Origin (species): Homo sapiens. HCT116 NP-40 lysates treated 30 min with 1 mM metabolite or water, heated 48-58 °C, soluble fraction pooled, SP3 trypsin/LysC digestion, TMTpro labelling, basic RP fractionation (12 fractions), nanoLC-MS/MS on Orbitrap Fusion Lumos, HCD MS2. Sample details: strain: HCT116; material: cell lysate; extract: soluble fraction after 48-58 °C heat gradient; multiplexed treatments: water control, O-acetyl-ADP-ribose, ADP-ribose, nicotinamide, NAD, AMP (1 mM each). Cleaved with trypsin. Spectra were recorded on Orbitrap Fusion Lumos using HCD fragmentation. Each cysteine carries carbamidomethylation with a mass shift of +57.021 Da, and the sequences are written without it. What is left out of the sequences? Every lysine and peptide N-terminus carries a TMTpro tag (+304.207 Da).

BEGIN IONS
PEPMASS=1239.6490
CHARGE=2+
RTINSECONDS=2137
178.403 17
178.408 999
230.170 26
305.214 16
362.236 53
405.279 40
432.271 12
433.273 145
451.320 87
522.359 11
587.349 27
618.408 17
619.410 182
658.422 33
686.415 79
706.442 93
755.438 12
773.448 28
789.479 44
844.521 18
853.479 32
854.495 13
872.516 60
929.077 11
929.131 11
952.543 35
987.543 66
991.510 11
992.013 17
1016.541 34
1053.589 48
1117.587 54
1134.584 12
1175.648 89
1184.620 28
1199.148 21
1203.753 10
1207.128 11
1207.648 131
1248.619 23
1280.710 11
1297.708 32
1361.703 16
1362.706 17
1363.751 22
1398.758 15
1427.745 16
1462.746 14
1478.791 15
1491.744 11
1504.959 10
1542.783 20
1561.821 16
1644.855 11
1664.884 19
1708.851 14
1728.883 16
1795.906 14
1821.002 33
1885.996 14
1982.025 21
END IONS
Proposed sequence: GAPGVSVDM(ox)NITYM(ox)SPAK
Probability correct: 99%
Modifications: oxidation on M9 and oxidation on M14 | Theoretical neutral mass: 2477.2791 Da | Precursor error: +1.7 ppm | Bond coverage: 16 of 17 | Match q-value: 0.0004 | From protein: Acyl-coenzyme A thioesterase 13 (ACOT13, Q9NPJ3) | Position in protein: 78-95 | Species: Homo sapiens | Observed mass: 2477.283 Da | Order not shown by the fragments: P3-G4
Fragment matches: 619.410 y3 | 433.273 b2 | 1207.648 p-CH4SO 2+ | 706.442 y4 | 451.320 y1 | 686.415 b5 | 987.543 b8 | 872.516 b7 | 1117.587 y7 | 362.236 b1 | 1053.589 y7-CH4SO | 789.479 y5-CH4SO | 405.279 a2 | 952.543 y6-CH4SO | 1016.541 y6 | 658.422 a5 | 1297.708 b11-CH4SO | 853.479 y5 | 773.448 b6 | 1184.620 b10-CH4SO | 587.349 b4 | 1248.619 b10 | 1982.025 y16-CH4SO | 1542.783 y11-CH4SO | 844.521 a7 | 1362.706 b11 isotope | 305.214 tag ion | 1427.745 y10-CH4SO | 1561.821 b13-CH4SO | 1361.703 b11 | 1728.883 y13-CH4SO | 1398.758 b12-CH4SO | 1462.746 b12 | 1708.851 b14-CH4SO | 1134.584 b9 | 755.438 b6-H2O | 522.359 y2 | 1280.710 y9-CH4SO | 1491.744 y10